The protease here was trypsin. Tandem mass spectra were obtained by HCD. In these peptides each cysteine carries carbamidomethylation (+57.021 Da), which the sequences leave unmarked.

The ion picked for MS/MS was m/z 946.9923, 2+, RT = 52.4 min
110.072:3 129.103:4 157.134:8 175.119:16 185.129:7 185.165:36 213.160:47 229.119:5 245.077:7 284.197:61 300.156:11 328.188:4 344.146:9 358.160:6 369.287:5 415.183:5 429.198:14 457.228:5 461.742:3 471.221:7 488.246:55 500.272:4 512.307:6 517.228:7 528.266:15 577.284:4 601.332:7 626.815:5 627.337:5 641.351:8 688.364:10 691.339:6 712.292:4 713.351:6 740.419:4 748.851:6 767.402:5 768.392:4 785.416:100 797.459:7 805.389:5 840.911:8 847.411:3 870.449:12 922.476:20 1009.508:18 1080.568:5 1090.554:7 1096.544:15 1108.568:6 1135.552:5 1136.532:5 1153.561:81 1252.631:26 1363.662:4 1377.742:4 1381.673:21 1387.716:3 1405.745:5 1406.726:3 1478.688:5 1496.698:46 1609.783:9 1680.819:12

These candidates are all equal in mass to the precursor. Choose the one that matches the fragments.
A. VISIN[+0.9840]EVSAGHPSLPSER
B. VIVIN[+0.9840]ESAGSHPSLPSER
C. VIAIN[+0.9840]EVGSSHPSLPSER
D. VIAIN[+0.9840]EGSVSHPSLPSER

VIAIN[+0.9840]EVGSSHPSLPSER, listed as C. The b and y ion matches total 11 for A, 12 for B, 27 for C and 23 for D.

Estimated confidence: 0.99
Ions assigned: 175.119 y1 +R; 488.246 y4 +PSE; 601.332 y5 +L; 688.364 y6 +S; 785.416 y7 +P; 922.476 y8 +H; 1009.508 y9 +S; 1096.544 y10 +S; 1153.561 y11 +G; 577.284 y11 2+; 1252.631 y12 +V; 626.815 y12 2+; 1381.673 y13 +E; 691.339 y13 2+; 1496.698 y14 +N[+0.9840]; 748.851 y14 2+; 1609.783 y15 +I; 805.389 y15 2+; 1680.819 y16 +A; 840.911 y16 2+; 213.160 b2 +VI; 284.197 b3 +A; 512.307 b5 +IN[+0.9840]; 641.351 b6 +E; 740.419 b7 +V; 1108.568 b11; 1405.745 b14 +PSL; 471.221 y4-NH3; 767.402 y7-H2O; 768.392 y7-NH3; 1135.552 y11-H2O; 1136.532 y11-NH3; 1363.662 y13-H2O; 1478.688 y14-H2O; 1090.554 b11-H2O; 1387.716 b14-H2O; 185.165 a2; 1080.568 a11; 1377.742 a14; 157.134 int. IA-CO; 185.129 int. IA; 229.119 int. IN[+0.9840]; 245.077 int. N[+0.9840]E; 300.156 int. AIN[+0.9840]; 344.146 int. N[+0.9840]EV; 358.160 int. IN[+0.9840]E; 429.198 int. AIN[+0.9840]E; 457.228 int. IN[+0.9840]EV; 110.072 immonium H